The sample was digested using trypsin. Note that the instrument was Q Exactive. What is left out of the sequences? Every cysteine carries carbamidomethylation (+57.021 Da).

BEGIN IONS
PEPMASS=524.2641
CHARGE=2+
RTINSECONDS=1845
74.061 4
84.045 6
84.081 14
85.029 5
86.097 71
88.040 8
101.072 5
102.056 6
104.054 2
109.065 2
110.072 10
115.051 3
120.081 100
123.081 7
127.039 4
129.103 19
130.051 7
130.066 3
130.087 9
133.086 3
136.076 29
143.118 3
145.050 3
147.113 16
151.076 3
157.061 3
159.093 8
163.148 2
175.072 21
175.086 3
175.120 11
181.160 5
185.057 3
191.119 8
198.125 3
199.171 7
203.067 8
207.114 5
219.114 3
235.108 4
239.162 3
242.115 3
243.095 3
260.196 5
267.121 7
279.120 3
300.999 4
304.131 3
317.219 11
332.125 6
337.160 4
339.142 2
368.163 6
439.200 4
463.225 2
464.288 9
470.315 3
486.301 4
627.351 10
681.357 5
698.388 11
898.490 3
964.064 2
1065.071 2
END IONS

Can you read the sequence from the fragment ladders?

Precursor: m/z 524.2641; charge: 2+; neutral mass: 1046.514 Da.

y series, C-terminal end first, starting from the mass of water plus a proton (19.018):
y1 147.113: +128.095 = K
y2 260.196: +113.083 = L/I
y3 317.219: +57.023 = G
y4 464.288: +147.069 = F
y5 627.351: +163.063 = Y
y6 698.388: +71.037 = A
What is left from the last y ion to MH+: 349.13 = maybe W + Y; order not shown

From these steps alone: [349.13]AYFGLK. L is written for L/I.

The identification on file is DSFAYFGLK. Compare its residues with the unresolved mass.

349.13 Da is DSF, whose residues add up to 349.127.
The peptide's calculated mass is 1046.507 Da.

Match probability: 99%
Ions assigned:
ion	m/z
imm. K-17	84.081
imm. L/I	86.097
a1	88.040
imm. F	120.081
y1-18	129.103
y1-17	130.087
imm. Y	136.076
y1	147.113
a2	175.072
b2-18	185.057
FA-28 internal	191.119
b2	203.067
SF-28 internal	207.114
FA internal	219.114
SF internal	235.108
y2	260.196
y3	317.219
b3-18	332.125
YFG internal	368.163
AYFG internal	439.200
y4	464.288
y5	627.351
y6-17	681.357
y6	698.388